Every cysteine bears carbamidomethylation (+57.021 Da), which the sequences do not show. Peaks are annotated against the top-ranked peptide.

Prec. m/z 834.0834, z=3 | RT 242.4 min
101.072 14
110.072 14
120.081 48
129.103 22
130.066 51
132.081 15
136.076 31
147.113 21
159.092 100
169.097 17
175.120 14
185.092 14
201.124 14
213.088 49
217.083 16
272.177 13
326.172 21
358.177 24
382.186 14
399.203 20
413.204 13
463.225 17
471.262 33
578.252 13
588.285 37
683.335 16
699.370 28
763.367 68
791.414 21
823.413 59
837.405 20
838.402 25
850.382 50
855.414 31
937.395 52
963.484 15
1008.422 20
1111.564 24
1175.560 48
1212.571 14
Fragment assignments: 147.113 (y1 +K), 763.367 (y7), 382.186 (y7^2), 963.484 (y9 +LS), 1175.560 (y11 +PD), 588.285 (y11^2), 823.413 (y15^2), 855.414 (b7), 129.103 (y1-H2O), 699.370 (y7-CH4SO), 1111.564 (y11-CH4SO), 791.414 (y15-CH4SO^2), 837.405 (b7-H2O), 272.177 (a2), 185.092 (SP internal), 201.124 (LS internal), 213.088 (PD internal), 326.172 (LPD internal), 358.177 (PPY internal), 413.204 (PDLS internal), 471.262 (PPYL internal), 683.335 (PPYLPD internal), 136.076 (immonium Y), 159.092 (immonium W)
Best hit: WLNTPGWPPYLPDLSPGDSLM[Oxidation]K
Estimated confidence: 90%
Alternative assignments: none
PTMs: oxidation on M21
Chemical formula: C117H170N26O33S
Calculated monoisotopic mass: 2499.2144 Da
Intensity explained: 65%
Bonds covered: 5 of 21
Protein match: Aminopeptidase B (RNPEP, Q9H4A4)
Taxon: Homo sapiens
Neutral mass: 2499.228 Da
Order not fixed by the main ion series: W1-W7, P8-L11, P12-D13, L14-S15, P16-M21

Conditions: The sample derives from Homo sapiens. Sample conditions: material: cell line; strain: IGROV1CP. Proteins were cut into peptides with trypsin. Fragmented using HCD.